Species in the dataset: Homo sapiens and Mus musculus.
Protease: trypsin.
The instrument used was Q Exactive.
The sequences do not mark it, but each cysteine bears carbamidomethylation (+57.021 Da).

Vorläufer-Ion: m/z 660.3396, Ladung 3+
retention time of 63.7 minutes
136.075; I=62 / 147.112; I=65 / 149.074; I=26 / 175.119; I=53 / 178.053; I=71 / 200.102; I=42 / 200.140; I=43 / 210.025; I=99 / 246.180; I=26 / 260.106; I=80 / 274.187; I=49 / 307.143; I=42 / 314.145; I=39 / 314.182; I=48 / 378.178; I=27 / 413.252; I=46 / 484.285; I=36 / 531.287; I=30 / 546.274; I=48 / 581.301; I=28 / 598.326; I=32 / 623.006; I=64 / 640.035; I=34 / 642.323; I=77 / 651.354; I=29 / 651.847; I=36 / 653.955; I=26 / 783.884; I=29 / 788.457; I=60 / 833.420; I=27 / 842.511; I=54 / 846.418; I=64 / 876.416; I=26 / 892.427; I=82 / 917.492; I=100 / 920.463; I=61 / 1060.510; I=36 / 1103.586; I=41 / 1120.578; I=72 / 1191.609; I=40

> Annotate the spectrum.
immonium Y	136.075
y1+	147.112
y2+	246.180
b4+	314.182
b5+	413.252
b6+	484.285
b7-NH3+	581.301
b7+	598.326
y14++	783.884
y7+	788.457
y15++	833.420
b9+	876.416
y8+	917.492
y10+	1103.586

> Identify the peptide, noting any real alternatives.
* GGKAVANYDSVEEGEKVVK	confident
Looks chimeric with: KATVFLNPAACK/2 at m/z 660.36, with b2+ 200.140, y2+ 307.143, y3+ 378.178, y8+ 920.463, y10+ 1120.578, y11+ 1191.609